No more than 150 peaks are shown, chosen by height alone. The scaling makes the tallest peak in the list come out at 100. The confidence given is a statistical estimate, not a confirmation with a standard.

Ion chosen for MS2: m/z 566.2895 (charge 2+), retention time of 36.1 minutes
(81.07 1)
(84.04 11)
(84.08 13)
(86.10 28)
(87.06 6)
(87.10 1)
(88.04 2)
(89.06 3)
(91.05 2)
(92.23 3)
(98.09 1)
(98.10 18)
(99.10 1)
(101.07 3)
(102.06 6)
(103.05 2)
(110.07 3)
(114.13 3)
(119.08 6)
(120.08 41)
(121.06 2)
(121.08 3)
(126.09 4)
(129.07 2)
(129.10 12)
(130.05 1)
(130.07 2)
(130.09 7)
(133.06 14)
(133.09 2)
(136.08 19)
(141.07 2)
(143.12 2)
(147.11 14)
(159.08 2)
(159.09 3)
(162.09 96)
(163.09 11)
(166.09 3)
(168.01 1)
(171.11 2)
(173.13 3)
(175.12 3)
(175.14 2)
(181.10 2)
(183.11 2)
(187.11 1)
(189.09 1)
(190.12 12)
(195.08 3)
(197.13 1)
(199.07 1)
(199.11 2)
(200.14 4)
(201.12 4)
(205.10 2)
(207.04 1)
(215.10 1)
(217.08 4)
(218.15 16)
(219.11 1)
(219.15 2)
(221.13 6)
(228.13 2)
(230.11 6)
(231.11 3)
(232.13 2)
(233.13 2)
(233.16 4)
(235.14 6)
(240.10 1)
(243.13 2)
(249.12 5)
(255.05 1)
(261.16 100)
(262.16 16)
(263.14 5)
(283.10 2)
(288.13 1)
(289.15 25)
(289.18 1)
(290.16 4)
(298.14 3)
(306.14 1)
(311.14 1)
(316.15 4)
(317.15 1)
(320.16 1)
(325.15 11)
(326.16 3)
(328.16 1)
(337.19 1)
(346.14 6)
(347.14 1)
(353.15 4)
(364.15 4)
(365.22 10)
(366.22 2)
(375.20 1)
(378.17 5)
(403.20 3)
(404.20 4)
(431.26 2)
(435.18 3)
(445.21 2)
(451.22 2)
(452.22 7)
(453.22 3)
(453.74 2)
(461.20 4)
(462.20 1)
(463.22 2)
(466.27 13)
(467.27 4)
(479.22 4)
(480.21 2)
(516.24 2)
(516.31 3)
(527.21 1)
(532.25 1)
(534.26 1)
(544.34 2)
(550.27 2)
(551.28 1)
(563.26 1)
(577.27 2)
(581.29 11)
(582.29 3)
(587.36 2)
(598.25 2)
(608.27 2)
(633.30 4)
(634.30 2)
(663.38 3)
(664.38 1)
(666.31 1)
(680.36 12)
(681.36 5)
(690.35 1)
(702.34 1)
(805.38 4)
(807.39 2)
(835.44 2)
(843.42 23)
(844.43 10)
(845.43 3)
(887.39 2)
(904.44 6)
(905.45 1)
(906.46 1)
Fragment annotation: y1 = 147.11, y2 = 218.15, y3 = 365.22, y4 = 466.27, y5 = 581.29, y6 = 680.36, y7 = 843.42, b1 = 126.09, b2 = 289.15, b3 = 452.22, b5 = 666.31, y1-H2O = 129.10, y1-NH3 = 130.09, y2-H2O = 200.14, y2-NH3 = 201.12, a1 = 98.10, a2 = 261.16, int(VD-CO) = 187.11, int(DT-CO) = 189.09, int(DT-H2O) = 199.07, int(VD) = 215.10, int(DT) = 217.08, int(FA) = 219.11, int(TF-CO) = 221.13, int(TF-H2O) = 231.11, int(YV-CO) = 235.14, int(TF) = 249.12, int(YV) = 263.14, int(VDT-H2O) = 298.14, int(VDT) = 316.15, int(TFA) = 320.16, int(DTF-H2O) = 346.14, int(DTF) = 364.15, int(YVD) = 378.17, int(YVDT) = 479.22, imm(K-NH3) = 84.08, imm(D) = 88.04, imm(F) = 120.08, imm(Y) = 136.08, a1 iso1 = 99.10, imm(F) iso1 = 121.08, y2 iso1 = 219.15, a2 iso1 = 262.16, b2 iso1 = 290.16, int(VDT) iso1 = 317.15, int(DTF-H2O) iso1 = 347.14, y3 iso1 = 366.22, b3 iso1 = 453.22, y4 iso1 = 467.27, int(YVDT) iso1 = 480.21, y5 iso1 = 582.29, y6 iso1 = 681.36, y7 iso1 = 844.43, y7 iso2 = 845.43
Candidate: [+26.0157]-VYYVDTFAK (high, 85%) or something unlisted (very low, 15%)
Theoretical neutral mass: 1130.5648 Da
Precursor mass error: -0.3 ppm
From protein: Larval serum protein 1 gamma chain (Lsp1gamma, P11997)
Precursor neutral mass: 1130.564 Da
Order not shown by the fragments: none

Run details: This one is from Drosophila melanogaster. Larval hemolymph was collected; biotinylated proteins were captured on NeutrAvidin beads, trypsin-digested and desalted on SDB tips. Peptides ran on EASY-nLC 1200 with a C18 nano column and Q Exactive in data-dependent mode, with label-free quantification. Experimental condition: material: larval hemolymph; genotype: fat body Mgat2-V5-TurboID (Golgi-targeted); treatment: wing disc ablation. Protease for the digest: trypsin. The peptide ions were fragmented by HCD; the mass spectrometer was Q Exactive.